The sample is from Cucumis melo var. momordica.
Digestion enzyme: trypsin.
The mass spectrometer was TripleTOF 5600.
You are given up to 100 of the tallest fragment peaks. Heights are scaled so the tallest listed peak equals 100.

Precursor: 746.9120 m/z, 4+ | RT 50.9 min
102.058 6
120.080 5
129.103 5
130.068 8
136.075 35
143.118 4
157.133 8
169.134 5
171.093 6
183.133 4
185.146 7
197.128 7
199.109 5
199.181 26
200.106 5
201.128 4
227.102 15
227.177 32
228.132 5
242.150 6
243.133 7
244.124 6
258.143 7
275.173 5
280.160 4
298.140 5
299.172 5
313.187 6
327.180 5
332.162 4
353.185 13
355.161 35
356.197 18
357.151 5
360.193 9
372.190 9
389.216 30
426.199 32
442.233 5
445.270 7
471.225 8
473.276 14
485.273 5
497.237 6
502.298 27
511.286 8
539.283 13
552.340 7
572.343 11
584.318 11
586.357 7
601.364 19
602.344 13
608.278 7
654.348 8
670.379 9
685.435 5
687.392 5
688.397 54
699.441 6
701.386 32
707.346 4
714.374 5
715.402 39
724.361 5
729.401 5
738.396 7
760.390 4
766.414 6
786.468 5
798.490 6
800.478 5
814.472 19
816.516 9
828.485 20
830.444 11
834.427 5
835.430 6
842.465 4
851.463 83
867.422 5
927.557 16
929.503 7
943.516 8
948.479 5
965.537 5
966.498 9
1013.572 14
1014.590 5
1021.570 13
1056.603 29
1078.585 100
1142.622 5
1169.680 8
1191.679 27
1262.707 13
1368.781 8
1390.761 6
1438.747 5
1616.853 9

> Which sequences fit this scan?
{"LLEPVYLVEIQAPEQALGGIYSVLNQK": "confident, 99%"}

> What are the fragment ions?
275.173: y2+
389.216: y3+
502.298: y4+
601.364: y5+
688.397: y6+
851.463: y7+
1021.570: y9+
511.286: y9++
1078.585: y10+
1191.679: y11+
1262.707: y12+
1390.761: y13+
1616.853: y15+
227.177: b2+
552.340: b5+
715.402: b6+
828.485: b7+
927.557: b8+
1056.603: b9+
1169.680: b10+
1368.781: b12+
129.103: y1-H2O+
258.143: y2-NH3+
372.190: y3-NH3+
485.273: y4-NH3+
670.379: y6-H2O+
834.427: y7-NH3+
199.181: a2+
169.134: int PV-CO
197.128: int PV
199.109: int EP-CO
227.102: int EP
242.150: int IQ
243.133: int LE
298.140: int APE
299.172: int ALGG
313.187: int IQA
355.161: int PEQ
360.193: int PVY
426.199: int QAPE
442.233: int EIQA
473.276: int PVYL
539.283: int PEQAL
572.343: int PVYLV
701.386: int PVYLVE
136.075: Y immonium

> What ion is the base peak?
The annotation at m/z 1078.585 is y10+, which stands for the last 10 residues (GGIYSVLNQK), charge 1+.